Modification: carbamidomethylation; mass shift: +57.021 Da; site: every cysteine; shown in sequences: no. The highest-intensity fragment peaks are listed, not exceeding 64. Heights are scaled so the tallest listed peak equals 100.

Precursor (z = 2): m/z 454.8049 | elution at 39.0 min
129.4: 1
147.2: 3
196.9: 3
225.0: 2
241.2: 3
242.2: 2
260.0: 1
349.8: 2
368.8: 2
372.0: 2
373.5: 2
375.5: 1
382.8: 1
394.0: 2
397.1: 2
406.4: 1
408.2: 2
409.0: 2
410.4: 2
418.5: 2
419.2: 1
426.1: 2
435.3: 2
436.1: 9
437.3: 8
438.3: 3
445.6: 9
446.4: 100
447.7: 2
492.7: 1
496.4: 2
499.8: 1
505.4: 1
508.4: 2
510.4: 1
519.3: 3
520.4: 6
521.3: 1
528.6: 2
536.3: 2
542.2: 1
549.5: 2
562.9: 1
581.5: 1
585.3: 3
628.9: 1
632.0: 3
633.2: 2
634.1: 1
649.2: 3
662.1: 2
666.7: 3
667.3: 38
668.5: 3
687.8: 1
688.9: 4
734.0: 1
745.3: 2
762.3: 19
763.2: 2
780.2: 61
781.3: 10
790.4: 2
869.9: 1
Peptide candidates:
1. KIFFLLK: 99%
Theoretical neutral mass: 907.5895 Da; Error: +6.3 ppm; Share of listed intensity explained: 43%; Bond coverage: 5 of 6; Protein: Damage-control phosphatase ARMT1-like metal-binding domain-containing protein (C8U37_10849, A0A2T5IKY0); Residues: 253-259; Taxon: Trichococcus patagoniensis; Neutral mass: 907.595 Da; Order not fixed by the main ion series: F4-L5
Fragment annotation:
147.2	y1
520.4	y4
667.3	y5
780.2	y6
649.2	b5
762.3	b6
372.0	b3-NH3
519.3	b4-NH3
445.6	prec-H2O(2+)
521.3	y4+i
763.2	b6+i
781.3	y6+i

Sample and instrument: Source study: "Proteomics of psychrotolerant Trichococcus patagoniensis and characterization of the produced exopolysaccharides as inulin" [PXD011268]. Origin (species): Trichococcus patagoniensis. The sample: strain: DSM 18806T; material: cells; treatment: growth at 0 °C; extract: French press lysate, in-gel tryptic digest; fraction: gel slice d. The proteins had been digested by trypsin. Spectra were acquired by CID fragmentation; the instrument was LTQ Orbitrap. Fragment tolerance: 0.5 m/z.